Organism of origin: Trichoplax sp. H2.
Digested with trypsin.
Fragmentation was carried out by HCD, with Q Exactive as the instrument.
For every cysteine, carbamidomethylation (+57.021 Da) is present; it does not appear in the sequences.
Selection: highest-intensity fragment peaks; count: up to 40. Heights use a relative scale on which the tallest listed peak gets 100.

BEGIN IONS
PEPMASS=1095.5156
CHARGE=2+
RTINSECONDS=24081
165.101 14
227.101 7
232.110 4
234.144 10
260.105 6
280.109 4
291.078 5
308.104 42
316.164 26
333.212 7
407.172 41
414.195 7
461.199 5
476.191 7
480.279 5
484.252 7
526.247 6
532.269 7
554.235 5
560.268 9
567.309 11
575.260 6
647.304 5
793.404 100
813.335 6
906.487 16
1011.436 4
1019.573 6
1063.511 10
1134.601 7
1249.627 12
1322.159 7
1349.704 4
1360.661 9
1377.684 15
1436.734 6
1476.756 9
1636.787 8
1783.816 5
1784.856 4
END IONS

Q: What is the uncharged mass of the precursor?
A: 2189.017 Da [(m/z − 1.00728) × 2].

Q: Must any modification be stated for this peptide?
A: Modifications to report: none.

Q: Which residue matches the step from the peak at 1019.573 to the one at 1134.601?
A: Between the peaks lies a gap of 115.028, matching aspartate (D), for which the residue mass is 115.027.

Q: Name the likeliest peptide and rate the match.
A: FCVFCVQDDIIPESFVSK (0.99)

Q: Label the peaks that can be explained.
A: internal PE 227.101, internal CV-CO 232.110, y2 234.144, internal CV 260.105, a2 280.109, b2 308.104, y3 333.212, b3 407.172, internal PESF 461.199, y4 480.279, a4 526.247, b4 554.235, internal PESFV 560.268, y5 567.309, internal PESFVS 647.304, y7 793.404, b6 813.335, y8 906.487, y9 1019.573, y10 1134.601, y11 1249.627, y12-NH3 1360.661, y12 1377.684, y13 1476.756, y14 1636.787

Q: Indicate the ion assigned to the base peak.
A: The peak at m/z 793.404 is assigned to y7, which represents the last 7 residues (PESFVSK), charge 1+.